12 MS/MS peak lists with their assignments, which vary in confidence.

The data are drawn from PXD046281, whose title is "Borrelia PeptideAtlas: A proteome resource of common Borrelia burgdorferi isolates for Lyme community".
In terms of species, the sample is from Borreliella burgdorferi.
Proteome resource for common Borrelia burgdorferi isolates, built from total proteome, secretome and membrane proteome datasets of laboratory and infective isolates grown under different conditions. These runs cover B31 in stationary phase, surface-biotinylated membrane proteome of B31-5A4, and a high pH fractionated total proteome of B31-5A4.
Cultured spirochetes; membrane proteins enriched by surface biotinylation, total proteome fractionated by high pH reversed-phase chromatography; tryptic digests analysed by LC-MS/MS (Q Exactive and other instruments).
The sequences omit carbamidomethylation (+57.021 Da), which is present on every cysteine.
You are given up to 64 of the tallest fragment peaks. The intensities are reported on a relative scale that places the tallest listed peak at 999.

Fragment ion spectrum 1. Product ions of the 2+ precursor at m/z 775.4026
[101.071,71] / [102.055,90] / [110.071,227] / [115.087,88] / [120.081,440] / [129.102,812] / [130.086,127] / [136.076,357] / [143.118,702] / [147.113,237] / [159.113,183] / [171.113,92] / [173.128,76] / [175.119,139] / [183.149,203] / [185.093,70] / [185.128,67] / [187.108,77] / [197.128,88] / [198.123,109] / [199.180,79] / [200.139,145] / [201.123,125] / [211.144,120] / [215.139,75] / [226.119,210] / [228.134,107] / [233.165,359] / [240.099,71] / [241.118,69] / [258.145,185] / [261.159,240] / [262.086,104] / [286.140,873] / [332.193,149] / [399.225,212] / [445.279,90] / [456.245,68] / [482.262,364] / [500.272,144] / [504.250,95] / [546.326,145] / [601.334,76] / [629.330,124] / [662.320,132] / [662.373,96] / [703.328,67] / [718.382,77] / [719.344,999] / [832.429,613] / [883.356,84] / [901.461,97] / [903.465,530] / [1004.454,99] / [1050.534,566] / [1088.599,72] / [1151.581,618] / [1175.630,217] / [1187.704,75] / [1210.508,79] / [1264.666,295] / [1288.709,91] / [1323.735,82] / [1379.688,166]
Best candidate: no reliable match

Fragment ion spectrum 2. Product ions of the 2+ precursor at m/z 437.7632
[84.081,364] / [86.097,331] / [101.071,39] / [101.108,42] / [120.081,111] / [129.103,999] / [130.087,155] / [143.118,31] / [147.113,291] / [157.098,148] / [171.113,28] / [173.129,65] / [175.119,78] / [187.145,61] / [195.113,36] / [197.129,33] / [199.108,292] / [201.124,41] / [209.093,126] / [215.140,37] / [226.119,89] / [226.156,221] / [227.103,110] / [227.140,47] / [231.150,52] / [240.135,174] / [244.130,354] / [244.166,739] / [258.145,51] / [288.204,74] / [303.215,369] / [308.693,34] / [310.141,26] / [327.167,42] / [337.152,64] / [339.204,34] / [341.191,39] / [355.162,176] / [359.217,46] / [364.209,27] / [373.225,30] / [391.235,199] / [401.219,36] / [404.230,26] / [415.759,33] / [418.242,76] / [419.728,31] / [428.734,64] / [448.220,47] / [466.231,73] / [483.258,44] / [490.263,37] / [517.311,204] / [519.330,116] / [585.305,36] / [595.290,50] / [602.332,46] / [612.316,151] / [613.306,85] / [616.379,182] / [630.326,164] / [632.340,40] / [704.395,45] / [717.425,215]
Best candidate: [+42.0106]-LTVVDKR at M+2 [fairly high, 90%]
What each peak is:
84.081	Imm-K-NH3
86.097	Imm-L/I
101.108	Imm-K
175.119	y1
303.215	y2
308.693	y5²⁺
359.217	y6²⁺
401.219	y3-NH3
418.242	y3
517.311	y4
616.379	y5
717.425	y6

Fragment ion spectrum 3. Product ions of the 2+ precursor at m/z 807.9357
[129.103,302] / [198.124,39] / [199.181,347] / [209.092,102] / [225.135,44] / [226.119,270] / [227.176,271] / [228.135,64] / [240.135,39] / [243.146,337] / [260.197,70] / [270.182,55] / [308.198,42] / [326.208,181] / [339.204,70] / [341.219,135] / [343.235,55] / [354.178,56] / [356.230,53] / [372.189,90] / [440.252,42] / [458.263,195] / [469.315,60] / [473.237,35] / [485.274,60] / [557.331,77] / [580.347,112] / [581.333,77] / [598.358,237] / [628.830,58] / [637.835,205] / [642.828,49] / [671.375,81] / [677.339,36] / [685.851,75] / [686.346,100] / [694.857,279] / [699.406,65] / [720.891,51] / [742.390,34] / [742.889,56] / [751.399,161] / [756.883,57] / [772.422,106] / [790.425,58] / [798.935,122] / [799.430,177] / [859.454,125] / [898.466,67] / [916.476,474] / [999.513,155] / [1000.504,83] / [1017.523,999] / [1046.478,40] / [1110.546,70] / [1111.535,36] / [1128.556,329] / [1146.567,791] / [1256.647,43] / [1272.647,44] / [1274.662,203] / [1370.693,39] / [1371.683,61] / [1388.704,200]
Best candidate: none found

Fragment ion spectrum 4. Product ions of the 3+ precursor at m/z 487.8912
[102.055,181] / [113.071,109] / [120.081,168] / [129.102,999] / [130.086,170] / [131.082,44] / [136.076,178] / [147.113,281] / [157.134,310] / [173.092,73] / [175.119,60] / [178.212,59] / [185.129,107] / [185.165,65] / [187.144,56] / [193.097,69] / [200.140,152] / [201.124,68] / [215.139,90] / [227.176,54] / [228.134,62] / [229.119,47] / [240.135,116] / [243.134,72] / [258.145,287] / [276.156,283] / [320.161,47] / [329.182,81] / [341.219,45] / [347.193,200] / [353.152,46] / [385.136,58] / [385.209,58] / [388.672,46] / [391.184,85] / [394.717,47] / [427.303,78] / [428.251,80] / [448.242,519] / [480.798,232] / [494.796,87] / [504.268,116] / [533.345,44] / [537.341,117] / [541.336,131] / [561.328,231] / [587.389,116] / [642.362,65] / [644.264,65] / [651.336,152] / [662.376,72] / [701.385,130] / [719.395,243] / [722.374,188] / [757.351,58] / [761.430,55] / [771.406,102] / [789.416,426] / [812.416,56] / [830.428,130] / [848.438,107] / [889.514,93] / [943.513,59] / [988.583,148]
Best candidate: no reliable match

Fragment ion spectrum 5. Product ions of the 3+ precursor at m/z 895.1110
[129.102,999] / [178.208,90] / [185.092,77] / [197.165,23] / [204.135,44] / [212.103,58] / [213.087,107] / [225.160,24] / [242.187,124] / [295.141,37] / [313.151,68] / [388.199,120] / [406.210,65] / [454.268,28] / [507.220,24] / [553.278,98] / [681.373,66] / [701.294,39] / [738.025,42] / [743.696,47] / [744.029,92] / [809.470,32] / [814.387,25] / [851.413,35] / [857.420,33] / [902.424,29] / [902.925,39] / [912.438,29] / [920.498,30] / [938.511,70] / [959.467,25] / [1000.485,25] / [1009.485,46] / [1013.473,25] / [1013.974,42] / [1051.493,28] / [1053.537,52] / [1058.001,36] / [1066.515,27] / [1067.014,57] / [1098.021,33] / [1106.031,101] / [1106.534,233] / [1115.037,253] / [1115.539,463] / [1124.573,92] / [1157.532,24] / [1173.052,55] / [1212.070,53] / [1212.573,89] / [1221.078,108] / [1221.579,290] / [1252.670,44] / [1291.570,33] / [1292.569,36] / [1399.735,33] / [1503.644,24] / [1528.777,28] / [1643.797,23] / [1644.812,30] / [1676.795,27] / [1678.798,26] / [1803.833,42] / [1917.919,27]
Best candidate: unknown

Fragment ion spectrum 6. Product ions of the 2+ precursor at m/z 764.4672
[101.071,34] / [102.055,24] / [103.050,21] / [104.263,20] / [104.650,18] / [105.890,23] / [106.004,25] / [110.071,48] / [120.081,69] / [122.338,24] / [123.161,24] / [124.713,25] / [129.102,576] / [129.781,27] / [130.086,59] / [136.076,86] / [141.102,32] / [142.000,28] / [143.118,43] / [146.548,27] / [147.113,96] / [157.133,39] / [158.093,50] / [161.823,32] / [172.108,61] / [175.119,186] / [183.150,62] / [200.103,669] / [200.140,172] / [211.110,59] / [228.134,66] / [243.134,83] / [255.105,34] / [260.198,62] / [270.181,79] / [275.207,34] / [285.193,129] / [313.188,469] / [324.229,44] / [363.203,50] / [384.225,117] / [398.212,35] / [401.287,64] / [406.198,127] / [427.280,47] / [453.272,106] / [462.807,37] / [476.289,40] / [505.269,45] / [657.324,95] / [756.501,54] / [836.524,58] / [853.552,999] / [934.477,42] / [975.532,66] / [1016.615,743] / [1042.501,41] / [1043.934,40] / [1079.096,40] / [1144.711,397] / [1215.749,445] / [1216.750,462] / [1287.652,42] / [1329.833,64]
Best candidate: [+42.0106]-GVIAKYPLLEIIR at M+1 [fairly high, 90%]
What each peak is:
102.055	Imm-E
136.076	Imm-Y
158.093	y1-NH3
175.119	y1
324.229	internal PLL
363.203	internal AKY
401.287	y3
427.280	y7²⁺
453.272	internal PLLE
476.289	internal IAKY
756.501	y6
836.524	y7-NH3
853.552	y7
1016.615	y8
1144.711	y9
1215.749	y10
1216.750	y10 iso1

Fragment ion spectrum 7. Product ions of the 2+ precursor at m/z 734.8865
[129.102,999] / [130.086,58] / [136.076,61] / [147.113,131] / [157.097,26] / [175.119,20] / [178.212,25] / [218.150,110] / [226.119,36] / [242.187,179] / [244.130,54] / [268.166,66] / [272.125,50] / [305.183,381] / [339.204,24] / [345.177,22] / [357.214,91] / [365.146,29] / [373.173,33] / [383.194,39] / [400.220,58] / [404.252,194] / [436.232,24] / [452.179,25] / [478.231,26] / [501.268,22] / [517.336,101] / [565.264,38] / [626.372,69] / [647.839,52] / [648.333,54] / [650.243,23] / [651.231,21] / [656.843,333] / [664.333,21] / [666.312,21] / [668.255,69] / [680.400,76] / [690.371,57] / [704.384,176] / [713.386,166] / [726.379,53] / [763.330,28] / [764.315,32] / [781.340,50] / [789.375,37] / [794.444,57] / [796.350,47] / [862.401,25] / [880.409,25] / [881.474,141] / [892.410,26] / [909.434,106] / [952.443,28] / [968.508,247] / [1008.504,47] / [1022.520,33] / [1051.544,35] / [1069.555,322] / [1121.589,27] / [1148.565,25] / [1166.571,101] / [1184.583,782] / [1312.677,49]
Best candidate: [+42.0106]-LKDTSSNYLVSAK at M+1 [high, 99%]
What each peak is:
129.102	y1-H2O
130.086	y1-NH3
136.076	Imm-Y
147.113	y1
218.150	y2
244.130	internal KD
305.183	y3
345.177	internal KDT
365.146	internal SNY
404.252	y4
452.179	internal SSNY
478.231	internal SNYL
517.336	y5
647.839	y12-H2O²⁺
648.333	y12-NH3²⁺
656.843	y12²⁺
680.400	y6
794.444	y7
881.474	y8
968.508	y9
1051.544	y10-H2O
1069.555	y10
1166.571	y11-H2O
1184.583	y11
1312.677	y12

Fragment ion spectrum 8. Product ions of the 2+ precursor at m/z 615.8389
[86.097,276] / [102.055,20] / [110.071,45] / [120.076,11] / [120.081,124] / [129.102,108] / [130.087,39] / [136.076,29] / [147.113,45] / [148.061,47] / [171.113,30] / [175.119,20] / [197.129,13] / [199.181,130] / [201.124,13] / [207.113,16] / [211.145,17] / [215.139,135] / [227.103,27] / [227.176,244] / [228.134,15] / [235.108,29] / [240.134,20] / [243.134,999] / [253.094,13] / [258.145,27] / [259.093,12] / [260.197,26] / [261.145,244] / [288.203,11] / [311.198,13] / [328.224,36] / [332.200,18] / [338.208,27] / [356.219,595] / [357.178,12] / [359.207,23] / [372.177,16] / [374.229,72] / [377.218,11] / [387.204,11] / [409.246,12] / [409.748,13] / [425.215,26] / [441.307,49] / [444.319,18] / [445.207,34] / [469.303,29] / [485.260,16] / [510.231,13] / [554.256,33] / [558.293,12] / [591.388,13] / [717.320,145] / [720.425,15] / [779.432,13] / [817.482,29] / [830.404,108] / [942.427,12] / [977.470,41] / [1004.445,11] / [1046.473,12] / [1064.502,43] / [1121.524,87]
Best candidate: [+42.0106]-SLLEEIENIK at M+1 [high, 99%]
What each peak is:
86.097	Imm-L/I
102.055	a1
129.102	y1-H2O
130.087	y1-NH3
147.113	y1
199.181	internal LL-CO
215.139	a2
227.176	internal LL
228.134	internal NI
243.134	b2
259.093	internal EE
260.197	y2
328.224	a3
338.208	b3-H2O
356.219	b3
357.178	internal IEN
372.177	internal LEE
485.260	b4

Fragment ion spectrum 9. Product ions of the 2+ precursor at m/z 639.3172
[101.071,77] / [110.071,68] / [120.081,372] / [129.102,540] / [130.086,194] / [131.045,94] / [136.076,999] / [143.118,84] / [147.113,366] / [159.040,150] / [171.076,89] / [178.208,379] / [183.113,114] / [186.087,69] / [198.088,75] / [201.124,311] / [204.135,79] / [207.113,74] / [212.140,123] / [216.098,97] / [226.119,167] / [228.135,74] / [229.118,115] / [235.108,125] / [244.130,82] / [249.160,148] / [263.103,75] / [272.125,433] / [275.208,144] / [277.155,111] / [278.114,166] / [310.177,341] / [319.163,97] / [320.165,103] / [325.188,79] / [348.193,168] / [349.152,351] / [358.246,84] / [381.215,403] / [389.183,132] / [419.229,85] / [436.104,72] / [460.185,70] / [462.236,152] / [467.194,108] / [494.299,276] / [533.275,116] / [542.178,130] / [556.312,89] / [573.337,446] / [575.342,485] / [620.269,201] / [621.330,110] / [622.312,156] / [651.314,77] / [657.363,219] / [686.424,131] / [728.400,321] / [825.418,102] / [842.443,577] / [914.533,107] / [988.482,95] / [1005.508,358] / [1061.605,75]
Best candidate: [+42.0106]-DLYNAYLAYK at M+2 [high, 99%]
What each peak is:
129.102	y1-H2O
130.086	y1-NH3
136.076	Imm-Y
147.113	y1
310.177	y2
348.193	internal AYL
349.152	internal YNA
381.215	y3
419.229	internal AYLA
462.236	internal LYNA
494.299	y4
657.363	y5
728.400	y6
825.418	y7-NH3
842.443	y7
988.482	y8-NH3
1005.508	y8

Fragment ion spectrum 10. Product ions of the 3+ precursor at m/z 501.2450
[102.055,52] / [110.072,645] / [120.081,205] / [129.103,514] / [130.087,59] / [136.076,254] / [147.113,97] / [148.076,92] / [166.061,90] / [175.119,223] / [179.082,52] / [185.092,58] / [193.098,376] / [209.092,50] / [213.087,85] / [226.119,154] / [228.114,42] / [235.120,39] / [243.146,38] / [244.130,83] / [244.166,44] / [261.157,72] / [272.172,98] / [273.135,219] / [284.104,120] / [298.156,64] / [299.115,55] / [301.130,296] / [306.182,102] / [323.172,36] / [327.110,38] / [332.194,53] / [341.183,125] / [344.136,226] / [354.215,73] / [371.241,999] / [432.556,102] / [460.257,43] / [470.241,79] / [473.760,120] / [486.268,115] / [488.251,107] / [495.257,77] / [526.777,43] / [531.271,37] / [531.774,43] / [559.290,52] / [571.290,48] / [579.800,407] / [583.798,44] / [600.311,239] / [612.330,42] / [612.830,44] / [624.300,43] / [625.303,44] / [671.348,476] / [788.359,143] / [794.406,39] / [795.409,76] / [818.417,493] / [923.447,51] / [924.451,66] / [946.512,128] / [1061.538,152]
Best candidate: [+42.0106]-YHPDKFANDPVR at M+1 [fairly high, 90%]
What each peak is:
110.072	Imm-H
120.081	Imm-F
136.076	Imm-Y
175.119	y1
185.092	internal PD-CO
213.087	internal PD
235.120	internal HP
244.130	internal DK
341.183	internal PDK
354.215	y3-NH3
371.241	y3
432.556	y11³⁺
473.760	y8²⁺
486.268	y4
488.251	internal PDKF
531.271	y9²⁺
531.774	y9²⁺ iso1
559.290	internal PDKFA
571.290	y10-NH3²⁺
579.800	y10²⁺
600.311	y5
671.348	y6
818.417	y7
946.512	y8
1061.538	y9

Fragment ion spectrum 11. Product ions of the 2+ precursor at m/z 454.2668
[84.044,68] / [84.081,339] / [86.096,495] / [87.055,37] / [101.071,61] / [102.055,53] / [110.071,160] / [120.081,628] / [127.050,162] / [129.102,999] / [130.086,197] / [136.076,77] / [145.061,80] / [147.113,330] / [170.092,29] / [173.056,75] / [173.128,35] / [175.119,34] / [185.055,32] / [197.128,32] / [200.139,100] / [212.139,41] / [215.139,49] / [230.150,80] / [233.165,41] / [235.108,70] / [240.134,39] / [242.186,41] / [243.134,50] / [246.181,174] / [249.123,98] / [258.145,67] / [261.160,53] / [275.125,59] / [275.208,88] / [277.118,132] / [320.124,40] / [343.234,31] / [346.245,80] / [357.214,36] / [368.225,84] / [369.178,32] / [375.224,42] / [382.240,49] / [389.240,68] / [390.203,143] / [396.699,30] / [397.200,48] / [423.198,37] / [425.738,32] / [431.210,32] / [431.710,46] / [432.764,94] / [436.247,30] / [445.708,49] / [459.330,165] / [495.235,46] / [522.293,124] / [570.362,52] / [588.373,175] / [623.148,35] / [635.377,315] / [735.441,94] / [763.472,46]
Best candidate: unknown

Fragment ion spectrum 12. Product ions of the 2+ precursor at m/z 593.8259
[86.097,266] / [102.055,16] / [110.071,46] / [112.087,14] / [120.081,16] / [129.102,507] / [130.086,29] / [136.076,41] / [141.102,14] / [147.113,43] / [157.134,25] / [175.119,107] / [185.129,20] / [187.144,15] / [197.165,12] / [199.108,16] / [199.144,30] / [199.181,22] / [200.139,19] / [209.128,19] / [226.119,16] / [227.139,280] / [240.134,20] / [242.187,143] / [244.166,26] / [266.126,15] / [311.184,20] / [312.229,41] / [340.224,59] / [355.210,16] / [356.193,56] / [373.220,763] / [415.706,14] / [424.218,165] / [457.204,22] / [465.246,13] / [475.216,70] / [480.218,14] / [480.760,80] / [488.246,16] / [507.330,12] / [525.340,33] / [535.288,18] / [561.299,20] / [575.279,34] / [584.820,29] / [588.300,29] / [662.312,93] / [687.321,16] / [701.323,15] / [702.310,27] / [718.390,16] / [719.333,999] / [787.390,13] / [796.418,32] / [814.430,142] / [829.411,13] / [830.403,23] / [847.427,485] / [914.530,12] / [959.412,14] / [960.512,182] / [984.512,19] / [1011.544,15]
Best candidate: none found